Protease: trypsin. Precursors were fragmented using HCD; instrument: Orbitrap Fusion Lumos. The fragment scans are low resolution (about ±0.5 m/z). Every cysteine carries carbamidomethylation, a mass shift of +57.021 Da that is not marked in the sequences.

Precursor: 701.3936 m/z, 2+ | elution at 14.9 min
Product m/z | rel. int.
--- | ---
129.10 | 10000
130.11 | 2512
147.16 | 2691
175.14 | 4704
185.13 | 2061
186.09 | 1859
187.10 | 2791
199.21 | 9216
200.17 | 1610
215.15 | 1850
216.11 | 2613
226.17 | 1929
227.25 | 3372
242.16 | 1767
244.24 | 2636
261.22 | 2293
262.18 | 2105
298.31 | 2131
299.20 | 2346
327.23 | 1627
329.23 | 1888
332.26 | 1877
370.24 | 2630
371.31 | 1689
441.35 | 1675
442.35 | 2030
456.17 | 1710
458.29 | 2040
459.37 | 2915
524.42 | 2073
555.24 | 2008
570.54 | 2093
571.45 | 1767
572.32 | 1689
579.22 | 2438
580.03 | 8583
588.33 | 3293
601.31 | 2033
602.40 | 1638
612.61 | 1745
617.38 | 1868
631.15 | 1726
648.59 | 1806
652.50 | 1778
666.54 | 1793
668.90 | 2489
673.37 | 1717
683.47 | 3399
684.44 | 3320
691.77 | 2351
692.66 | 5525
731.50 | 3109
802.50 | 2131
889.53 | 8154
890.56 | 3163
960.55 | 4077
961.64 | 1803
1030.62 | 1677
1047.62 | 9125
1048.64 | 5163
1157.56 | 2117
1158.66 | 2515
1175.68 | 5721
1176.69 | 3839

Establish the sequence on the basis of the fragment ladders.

Precursor neutral mass is 1400.773 Da (m/z 701.3936, charge state 2+).

y ions: C-terminus first, starting mass water plus a proton (19.018):
y1 175.14: +156.12 = R
y ion 617.38: +442.24 = a gap of unknown composition
y ion 731.50: +114.12 = N
y ion 802.50: +71.00 = A
y ion 889.53: +87.03 = S
y ion 960.55: +71.02 = A
y ion 1047.62: +87.07 = S
y ion 1175.68: +128.06 = K/Q
Intact peptide (MH+) less the final y ion: 226.10 = a gap, perhaps E + P, or L/I + L/I

b-ion series, N-terminus onward, starting at 1.007 (a proton):
b2 227.25: +226.24 = a gap, perhaps E + P, or L/I + L/I
b4 442.35: +215.10 = a gap, perhaps K/Q + S, or N + T

These singly charged ions give only part of the sequence: [gap 226.24](K/Q)SASAN[gap 442.24]R.

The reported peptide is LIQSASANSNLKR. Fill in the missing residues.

LI weighs 226.168, for the gap of 226.24.
SNLK weighs 442.254, for the gap of 442.24.
Whole peptide: calculated 1400.774 Da, measured 1400.773.

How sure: 99%
Peak labels: 175.14 y1, 199.21 a2, 227.25 b2, 327.23 a3, 442.35 b4, 524.42 y10^2+, 588.33 y11^2+, 617.38 y5, 692.66 p-H2O^2+, 731.50 y6, 802.50 y7, 889.53 y8, 890.56 y8 isotope, 960.55 y9, 961.64 y9 isotope, 1030.62 y10-NH3, 1047.62 y10, 1048.64 y10 isotope, 1158.66 y11-NH3, 1175.68 y11, 1176.69 y11 isotope